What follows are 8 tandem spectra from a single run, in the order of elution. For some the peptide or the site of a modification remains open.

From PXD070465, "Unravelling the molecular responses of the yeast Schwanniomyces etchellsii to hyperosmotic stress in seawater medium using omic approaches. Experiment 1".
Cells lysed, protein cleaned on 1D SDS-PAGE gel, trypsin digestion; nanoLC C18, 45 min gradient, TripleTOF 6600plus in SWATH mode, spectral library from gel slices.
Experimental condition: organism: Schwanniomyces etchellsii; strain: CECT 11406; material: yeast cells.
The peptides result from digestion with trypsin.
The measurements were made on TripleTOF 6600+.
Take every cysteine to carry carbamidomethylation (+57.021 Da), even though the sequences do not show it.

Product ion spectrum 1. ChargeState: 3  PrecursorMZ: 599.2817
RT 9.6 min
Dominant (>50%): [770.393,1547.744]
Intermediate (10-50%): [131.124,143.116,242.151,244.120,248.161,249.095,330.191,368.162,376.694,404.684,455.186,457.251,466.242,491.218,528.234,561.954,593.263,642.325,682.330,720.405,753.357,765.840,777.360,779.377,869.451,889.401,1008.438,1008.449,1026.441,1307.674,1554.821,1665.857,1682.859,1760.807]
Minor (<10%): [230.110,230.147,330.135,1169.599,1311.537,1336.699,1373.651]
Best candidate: M(ox)TPSGHNWVQGQGAGPR
How sure: fairly high, 90%
Runners-up: none close
Peak assignments: y5+ at 457.251, y7+ at 642.325, y8+ at 770.393, y9+ at 869.451, y11+ at 1169.599, y13++ at 682.330, y15+ at 1547.744, b9+ at 1026.441, y8-NH3+ at 753.357, b8-H2O++ at 455.186, b9-H2O+ at 1008.438

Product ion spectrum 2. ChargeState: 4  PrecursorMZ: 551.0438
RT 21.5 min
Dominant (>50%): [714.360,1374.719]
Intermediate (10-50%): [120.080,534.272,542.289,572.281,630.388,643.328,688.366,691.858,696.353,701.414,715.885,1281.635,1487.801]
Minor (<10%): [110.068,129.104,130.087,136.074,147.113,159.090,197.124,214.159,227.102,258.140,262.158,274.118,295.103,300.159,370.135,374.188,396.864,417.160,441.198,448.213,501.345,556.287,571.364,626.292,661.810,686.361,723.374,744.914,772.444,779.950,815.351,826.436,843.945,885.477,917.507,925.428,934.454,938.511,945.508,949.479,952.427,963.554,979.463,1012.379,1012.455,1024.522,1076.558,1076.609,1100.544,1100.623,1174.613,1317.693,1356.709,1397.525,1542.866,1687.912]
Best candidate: QLLCGAAIGTIDADKERLEK
How sure: fairly high, 90%
Runners-up: none close
Peak assignments: y1+ at 147.113, y7+ at 917.507, y11+ at 1317.693, y12+ at 1374.719, y13+ at 1487.801, y16++ at 843.945, b5+ at 572.281, b6+ at 643.328, b7+ at 714.360, y1-H2O+ at 129.104, y1-NH3+ at 130.087, y12-H2O+ at 1356.709, b6-NH3+ at 626.292, b7-H2O+ at 696.353, a7+ at 686.361

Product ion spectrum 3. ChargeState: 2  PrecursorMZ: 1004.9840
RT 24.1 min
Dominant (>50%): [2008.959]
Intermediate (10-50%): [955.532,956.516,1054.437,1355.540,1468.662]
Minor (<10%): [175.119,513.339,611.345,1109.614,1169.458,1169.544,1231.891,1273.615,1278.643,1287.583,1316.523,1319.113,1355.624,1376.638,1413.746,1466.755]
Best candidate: KVELALWDTAGQEDYDR
How sure: fairly high, 90%
Runners-up: none close
Peak assignments: y1+ at 175.119, y9+ at 1054.437, y10+ at 1169.458, y11+ at 1355.540, y12+ at 1468.662, b8+ at 955.532, b10-H2O+ at 1109.614, parent+ at 2008.959

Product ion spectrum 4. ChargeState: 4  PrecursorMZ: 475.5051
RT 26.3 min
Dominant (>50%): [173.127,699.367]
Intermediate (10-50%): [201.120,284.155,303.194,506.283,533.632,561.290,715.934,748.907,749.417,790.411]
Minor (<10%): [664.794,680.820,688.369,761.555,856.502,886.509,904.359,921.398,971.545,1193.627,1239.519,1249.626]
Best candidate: SLTTVWAEHLSEEIKR
How sure: fairly high, 90%
Runners-up: none close
Peak assignments: y8++ at 506.283, y11++ at 699.367, y12++ at 748.907, b2+ at 201.120, b6+ at 688.369, y7-H2O+ at 856.502, y10-H2O+ at 1193.627, y13-H2O++ at 790.411, b3-H2O+ at 284.155, a2+ at 173.127

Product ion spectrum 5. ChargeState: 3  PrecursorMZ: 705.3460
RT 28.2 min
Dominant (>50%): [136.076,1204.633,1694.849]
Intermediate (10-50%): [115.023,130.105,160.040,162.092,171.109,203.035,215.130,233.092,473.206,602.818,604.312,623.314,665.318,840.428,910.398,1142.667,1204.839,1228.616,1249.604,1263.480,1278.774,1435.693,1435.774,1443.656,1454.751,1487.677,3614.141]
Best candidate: AAYNPYTEPSLEIFAYHK
How sure: low, 60%
Runners-up: none close
Peak assignments: y10+ at 1204.633, y10++ at 602.818, y14+ at 1694.849, b8+ at 910.398, imm(Y) at 136.076

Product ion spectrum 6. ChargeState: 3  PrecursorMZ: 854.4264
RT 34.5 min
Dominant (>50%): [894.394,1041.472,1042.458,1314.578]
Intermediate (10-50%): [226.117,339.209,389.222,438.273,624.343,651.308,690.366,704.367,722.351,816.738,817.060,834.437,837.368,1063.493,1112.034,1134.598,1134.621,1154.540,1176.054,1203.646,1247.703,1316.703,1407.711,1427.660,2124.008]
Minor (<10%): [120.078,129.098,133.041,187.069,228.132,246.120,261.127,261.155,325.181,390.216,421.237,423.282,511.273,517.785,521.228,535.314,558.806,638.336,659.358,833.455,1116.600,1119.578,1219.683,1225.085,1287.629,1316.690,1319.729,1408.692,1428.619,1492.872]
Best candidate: LPQVPRPNMTICIFGDAFDVDR
How sure: high, 99%
Runners-up: none close
Peak assignments: y3+ at 389.222, y5+ at 651.308, y6+ at 722.351, y7+ at 837.368, y8+ at 894.394, y9+ at 1041.472, y9++ at 521.228, y10+ at 1154.540, y11+ at 1314.578, y12+ at 1427.660, y18+ at 2124.008, y19++ at 1112.034, y20++ at 1176.054, b3+ at 339.209, b4+ at 438.273, b5+ at 535.314, b10+ at 1134.598, b11+ at 1247.703, b11++ at 624.343, b12+ at 1407.711, b12++ at 704.367, b14++ at 834.437, b4-NH3+ at 421.237, b10-H2O+ at 1116.600, b10-H2O++ at 558.806, int. DA at 187.069, int. PQ at 226.117, int. QV at 228.132, imm(F) at 120.078, imm(C(cam)) at 133.041

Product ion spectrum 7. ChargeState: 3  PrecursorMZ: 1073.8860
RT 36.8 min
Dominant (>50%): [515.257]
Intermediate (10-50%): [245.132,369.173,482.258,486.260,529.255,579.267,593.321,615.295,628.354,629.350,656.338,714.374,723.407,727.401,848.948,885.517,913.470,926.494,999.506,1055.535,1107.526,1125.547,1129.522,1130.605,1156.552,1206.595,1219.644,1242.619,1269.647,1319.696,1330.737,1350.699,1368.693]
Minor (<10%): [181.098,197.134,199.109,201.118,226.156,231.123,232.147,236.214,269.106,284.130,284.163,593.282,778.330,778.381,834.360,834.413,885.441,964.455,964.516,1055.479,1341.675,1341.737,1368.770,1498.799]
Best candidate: DGTLVEVQANEIVPGDVLQLEDGTVIPADGR
How sure: fairly high, 90%
Runners-up: none close
Peak assignments: y5+ at 515.257, y7+ at 727.401, y12+ at 1242.619, y18++ at 926.494, b5+ at 486.260, b6+ at 615.295, b7+ at 714.374, b9+ at 913.470, b11+ at 1156.552, b12+ at 1269.647, b13+ at 1368.693, b4-H2O+ at 369.173, b13-H2O+ at 1350.699

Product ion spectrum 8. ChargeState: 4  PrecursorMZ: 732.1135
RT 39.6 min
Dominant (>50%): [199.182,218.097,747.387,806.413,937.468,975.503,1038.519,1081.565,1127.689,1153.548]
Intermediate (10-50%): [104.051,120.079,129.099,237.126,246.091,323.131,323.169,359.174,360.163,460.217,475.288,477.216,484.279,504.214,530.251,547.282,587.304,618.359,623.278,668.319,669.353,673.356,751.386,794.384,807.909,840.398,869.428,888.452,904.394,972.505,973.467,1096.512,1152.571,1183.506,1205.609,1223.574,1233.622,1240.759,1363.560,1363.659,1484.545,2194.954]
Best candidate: NMITGTSQADCAILIIAGGTGEFEAGISK
How sure: fairly high, 90%
Runners-up: none close
Peak assignments: y5+ at 475.288, y7+ at 751.386, y9+ at 937.468, y10+ at 1038.519, y12+ at 1152.571, y13+ at 1223.574, y25++ at 1233.622, b2+ at 246.091, b3+ at 359.174, b4+ at 460.217, y6-NH3+ at 587.304, a2+ at 218.097, imm(M) at 104.051, imm(F) at 120.079